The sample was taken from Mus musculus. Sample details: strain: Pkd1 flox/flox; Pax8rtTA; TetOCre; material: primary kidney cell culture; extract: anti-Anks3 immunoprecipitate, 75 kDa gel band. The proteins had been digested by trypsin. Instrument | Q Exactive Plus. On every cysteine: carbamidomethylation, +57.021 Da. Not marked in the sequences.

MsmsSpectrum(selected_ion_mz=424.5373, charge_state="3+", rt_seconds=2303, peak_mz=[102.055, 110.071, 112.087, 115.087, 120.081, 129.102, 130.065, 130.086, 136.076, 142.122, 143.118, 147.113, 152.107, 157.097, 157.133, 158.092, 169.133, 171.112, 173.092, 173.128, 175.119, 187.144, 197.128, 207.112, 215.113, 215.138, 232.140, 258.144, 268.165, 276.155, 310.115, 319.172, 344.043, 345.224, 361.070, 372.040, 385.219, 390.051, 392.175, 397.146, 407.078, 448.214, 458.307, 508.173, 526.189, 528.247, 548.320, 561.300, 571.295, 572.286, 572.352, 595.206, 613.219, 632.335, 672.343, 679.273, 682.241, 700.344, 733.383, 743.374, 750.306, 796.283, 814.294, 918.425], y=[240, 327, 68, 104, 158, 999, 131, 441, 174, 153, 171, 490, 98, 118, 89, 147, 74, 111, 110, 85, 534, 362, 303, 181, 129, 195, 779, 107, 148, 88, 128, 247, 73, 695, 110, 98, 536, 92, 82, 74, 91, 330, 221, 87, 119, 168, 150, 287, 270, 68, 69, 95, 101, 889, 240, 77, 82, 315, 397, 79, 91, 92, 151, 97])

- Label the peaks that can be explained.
  232.140 = y2 | 345.224 = y3 | 175.119 = y1 | 110.071 = imm. H | 102.055 = imm. E | 458.307 = y4 | 814.294 = b8 | 158.092 = y1-NH3 | 215.113 = y2-NH3 | 310.115 = b3 | 526.189 = b5 | 613.219 = b6 | 595.206 = b6-H2O | 796.283 = b8-H2O | 508.173 = b5-H2O | 682.241 = b7-H2O | 397.146 = b4 | 572.352 = y5 | 112.087 = imm. R-NH3

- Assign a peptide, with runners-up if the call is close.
  DGHSESSNLIGR - 0.99
Probably mixed in: LTALEGSR, charge 2, m/z 423.74; its peaks: 215.138 = b2 | 319.172 = y3 | 448.214 = y4 | 561.300 = y5 | 632.335 = y6 | 733.383 = y7